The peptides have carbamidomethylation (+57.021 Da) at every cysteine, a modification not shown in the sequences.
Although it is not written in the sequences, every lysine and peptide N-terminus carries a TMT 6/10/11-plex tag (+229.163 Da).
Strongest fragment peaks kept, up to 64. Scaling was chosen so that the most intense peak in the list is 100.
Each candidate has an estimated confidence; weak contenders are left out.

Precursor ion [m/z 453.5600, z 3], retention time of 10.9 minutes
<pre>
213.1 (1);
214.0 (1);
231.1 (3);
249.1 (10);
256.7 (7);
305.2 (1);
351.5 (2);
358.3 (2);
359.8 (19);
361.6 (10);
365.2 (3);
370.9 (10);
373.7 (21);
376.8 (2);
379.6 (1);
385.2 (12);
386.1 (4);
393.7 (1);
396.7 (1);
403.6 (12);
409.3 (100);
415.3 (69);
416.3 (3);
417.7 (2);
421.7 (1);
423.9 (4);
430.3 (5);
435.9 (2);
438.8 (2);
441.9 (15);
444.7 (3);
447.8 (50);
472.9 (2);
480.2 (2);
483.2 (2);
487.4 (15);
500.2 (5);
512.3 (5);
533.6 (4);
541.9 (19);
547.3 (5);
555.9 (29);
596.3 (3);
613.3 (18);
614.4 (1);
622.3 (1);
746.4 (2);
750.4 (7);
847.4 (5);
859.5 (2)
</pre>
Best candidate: QGPPHINHDD (0.99)
Elemental formula: C55[13C]4H88N17[15N]O19
Mass error: +0.3 ppm
Cleavages seen: 8 of 9
Protein match: Calcium homeostasis endoplasmic reticulum protein (CHERP, Q8IWX8)
Location: 629-638
Organism: Homo sapiens
Neutral mass: 1357.658 Da
Residues whose order the peaks leave open: Q1-G2
Fragment assignments: y2-H2O 231.1 | y2 249.1 | b8+++ 370.9 | b5++ 373.7 | b9+++ 409.3 | b2 415.3 | b2 13C 416.3 | b6++ 430.3 | precursor-H2O+++ 447.8 | y8++ 472.9 | b7++ 487.4 | y4 500.2 | b3 512.3 | b8++ 555.9 | y5-NH3 596.3 | y5 613.3 | y5 13C 614.4 | b5 746.4 | y6 750.4 | y7 847.4 | b6 859.5

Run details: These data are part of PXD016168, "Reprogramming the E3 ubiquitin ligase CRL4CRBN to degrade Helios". The specimen is from Homo sapiens. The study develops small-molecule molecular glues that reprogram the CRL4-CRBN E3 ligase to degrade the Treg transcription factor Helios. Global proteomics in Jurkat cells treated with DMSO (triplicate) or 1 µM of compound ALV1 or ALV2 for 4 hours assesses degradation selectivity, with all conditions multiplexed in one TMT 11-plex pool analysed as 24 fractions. Sample details: run type: fraction series; strain: Jurkat; material: cells; health: T-cell acute lymphoblastic leukemia cell line; time: 4 hours; tmt channels: vehicle (DMSO) x3, ALV1 1 µM, ALV2 1 µM; fraction: 8. The peptides come from proteins digested with trypsin. Fragmentation by CID; spectra measured on Orbitrap Fusion Lumos. Fragment masses are of low resolution, good to about 0.5 m/z.